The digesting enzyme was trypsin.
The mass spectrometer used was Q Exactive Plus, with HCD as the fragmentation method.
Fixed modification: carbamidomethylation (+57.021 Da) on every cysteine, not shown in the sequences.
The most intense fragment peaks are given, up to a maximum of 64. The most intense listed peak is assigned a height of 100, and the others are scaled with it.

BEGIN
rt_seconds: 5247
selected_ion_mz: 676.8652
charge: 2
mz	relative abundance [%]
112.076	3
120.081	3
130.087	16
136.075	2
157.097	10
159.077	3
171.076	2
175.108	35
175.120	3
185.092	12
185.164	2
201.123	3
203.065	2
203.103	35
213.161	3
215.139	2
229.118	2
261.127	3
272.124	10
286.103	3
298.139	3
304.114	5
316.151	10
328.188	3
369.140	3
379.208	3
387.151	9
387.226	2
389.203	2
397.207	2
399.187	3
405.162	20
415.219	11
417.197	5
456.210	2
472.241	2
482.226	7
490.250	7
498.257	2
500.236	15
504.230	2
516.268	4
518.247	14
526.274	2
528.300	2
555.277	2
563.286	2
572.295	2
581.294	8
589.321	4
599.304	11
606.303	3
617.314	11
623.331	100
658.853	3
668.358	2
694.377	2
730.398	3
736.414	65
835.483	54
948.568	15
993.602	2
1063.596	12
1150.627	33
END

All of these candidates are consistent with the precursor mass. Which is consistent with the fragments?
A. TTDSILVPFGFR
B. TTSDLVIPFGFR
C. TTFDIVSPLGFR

TTSDLVIPFGFR (B). In terms of matched b and y ions, the counts are 11 for A, 14 for B and 4 for C.

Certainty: 99%
What each peak is: 623.331 [y5], 736.414 [y6], 835.483 [y7], 203.103 [b2], 175.108 [a2], 1150.627 [y10], 405.162 [b4], 500.236 [b5-H2O], 948.568 [y8], 518.247 [b5], 185.092 [b2-H2O], 1063.596 [y9], 617.314 [b6], 415.219 [SDLV internal], 599.304 [b6-H2O], 316.151 [SDL internal], 272.124 [b3-H2O], 387.151 [b4-H2O], 490.250 [a5], 304.114 [TSD internal], 417.197 [TSDL internal], 589.321 [a6], 286.103 [TSD-H2O internal], 606.303 [y5-NH3], 201.123 [DL-CO internal], 213.161 [LV internal], 379.208 [y3], 328.188 [DLV internal], 298.139 [SDL-H2O internal], 120.081 [imm(F)], 730.398 [b7], 175.120 [y1], 526.274 [y4], 668.358 [precursor-NH3^2], 203.065 [SD internal], 185.164 [LV-CO internal], 229.118 [DL internal]